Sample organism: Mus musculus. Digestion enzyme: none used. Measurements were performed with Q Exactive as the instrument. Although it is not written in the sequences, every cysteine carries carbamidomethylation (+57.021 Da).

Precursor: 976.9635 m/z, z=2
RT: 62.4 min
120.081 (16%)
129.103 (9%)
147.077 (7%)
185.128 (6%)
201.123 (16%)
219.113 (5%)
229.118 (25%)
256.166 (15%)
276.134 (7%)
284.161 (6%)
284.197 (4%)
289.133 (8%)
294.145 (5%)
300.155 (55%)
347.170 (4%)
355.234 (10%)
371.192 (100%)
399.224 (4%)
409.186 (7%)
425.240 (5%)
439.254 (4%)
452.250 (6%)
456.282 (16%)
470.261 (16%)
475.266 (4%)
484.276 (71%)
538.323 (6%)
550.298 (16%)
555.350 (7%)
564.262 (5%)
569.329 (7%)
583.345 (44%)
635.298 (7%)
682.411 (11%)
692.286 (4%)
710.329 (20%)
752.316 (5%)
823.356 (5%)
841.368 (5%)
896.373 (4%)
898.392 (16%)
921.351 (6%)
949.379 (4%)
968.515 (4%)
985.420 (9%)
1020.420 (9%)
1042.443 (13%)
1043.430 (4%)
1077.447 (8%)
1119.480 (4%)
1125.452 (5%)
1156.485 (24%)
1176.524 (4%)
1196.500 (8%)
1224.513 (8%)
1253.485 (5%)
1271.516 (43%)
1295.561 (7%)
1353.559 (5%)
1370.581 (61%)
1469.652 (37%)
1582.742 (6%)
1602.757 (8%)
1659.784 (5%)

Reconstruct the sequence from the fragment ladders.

The precursor is at m/z 976.9635, its charge is 2+, and its neutral mass is 1951.912 Da.

Series: y; read from: C-terminus; start: water plus a proton (19.018):
y? 147.077: +128.059 = possibly Q, or A + G (order not shown)
y? 294.145: +147.068 = F
y? 550.298: +256.153 = possibly K + Q (order not shown)
y? 710.329: +160.031 = C(+57.02)
y? 841.368: +131.039 = M
y? 898.392: +57.024 = G
y? 985.420: +87.028 = S
y? 1042.443: +57.023 = G
y? 1156.485: +114.042 = N
y? 1271.516: +115.031 = D
y? 1370.581: +99.065 = V
y? 1469.652: +99.071 = V
y? 1582.742: +113.090 = L/I
Intact peptide (MH+) less the final y ion: 370.18 = unidentified residues

Stepping through the b ions from the N-terminus, beginning from a proton (1.007):
b2 229.118: +228.111 = possibly D + L/I, or E + V, or M + P (order not shown)
b3 300.155: +71.037 = A
b4 371.192: +71.037 = A
b5 484.276: +113.084 = L/I
b6 583.345: +99.069 = V
b7 682.411: +99.066 = V
b? 1602.757: +920.346 = unidentified residues
b? 1659.784: +57.027 = G
Mass difference, last b ion to MH+ minus H2O: 275.13 = possibly F + Q, or K + M(+15.99) (order not shown)

Between the cleavages of b 1602.757 and y 550.298, by the precursor mass: 199.13 = possibly A + K (order not shown)

From these steps alone: [228.111]AALVVDNGSGMC[199.13]GF[128.059]. Each L may be isoleucine.

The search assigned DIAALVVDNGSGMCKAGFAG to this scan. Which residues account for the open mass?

228.111 Da is DI, whose residues add up to 228.111.
199.13 Da is KA, whose residues add up to 199.132.
128.059 Da is AG, whose residues add up to 128.059.
The peptide's calculated mass is 1951.913 Da.

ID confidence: confident
Peak annotations:
147.077,y2
294.145,y3
550.298,y6
710.329,y7
841.368,y8
898.392,y9
985.420,y10
1042.443,y11
1156.485,y12
1271.516,y13
1370.581,y14
1469.652,y15
1582.742,y16
229.118,b2
300.155,b3
371.192,b4
484.276,b5
583.345,b6
682.411,b7
1602.757,b16
1659.784,b17
276.134,y3-H2O
1353.559,y14-NH3
201.123,a2
456.282,a5
555.350,a6
185.128,IA internal
219.113,FA internal
256.166,IAA internal
284.197,ALV internal
289.133,CK internal
347.170,AGFA internal
355.234,AALV internal
120.081,imm F